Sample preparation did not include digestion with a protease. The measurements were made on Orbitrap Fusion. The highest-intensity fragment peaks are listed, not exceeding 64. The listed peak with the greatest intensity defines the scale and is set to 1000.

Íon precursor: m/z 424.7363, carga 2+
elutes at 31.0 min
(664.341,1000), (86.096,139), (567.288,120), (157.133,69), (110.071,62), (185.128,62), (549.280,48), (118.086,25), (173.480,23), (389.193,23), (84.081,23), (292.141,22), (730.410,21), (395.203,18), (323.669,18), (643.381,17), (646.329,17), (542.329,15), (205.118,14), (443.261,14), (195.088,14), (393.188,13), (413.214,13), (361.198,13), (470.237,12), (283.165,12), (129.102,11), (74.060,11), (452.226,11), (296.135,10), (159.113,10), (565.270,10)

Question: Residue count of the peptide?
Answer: Length: 9 residues.

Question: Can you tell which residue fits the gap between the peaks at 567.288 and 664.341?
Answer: The interval measures 97.053 and matches proline (P), residue mass 97.053.

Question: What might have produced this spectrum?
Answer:
  IAPPGHTGV	almost certain, 99%

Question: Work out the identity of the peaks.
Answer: 118.086 y1 | 413.214 y4 | 470.237 y5 | 567.288 y6 | 664.341 y7 | 185.128 b2 | 395.203 y4-H2O | 452.226 y5-H2O | 549.280 y6-H2O | 646.329 y7-H2O | 323.669 y7-H2O(2+) | 157.133 a2 | 195.088 int GH | 292.141 int PGH | 296.135 int GHT | 389.193 int PPGH | 393.188 int PGHT | 74.060 imm T | 86.096 imm L/I | 110.071 imm H

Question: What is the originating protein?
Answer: Probable E3 ubiquitin-protein ligase DTX2 (DTX2, Q86UW9), residues 186 to 194.

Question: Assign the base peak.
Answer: Identity of m/z 664.341: y7 - the last 7 residues (PPGHTGV), charge 1+.

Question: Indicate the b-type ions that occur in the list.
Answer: b2.

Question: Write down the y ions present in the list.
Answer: y1, y4, y5, y6 and y7.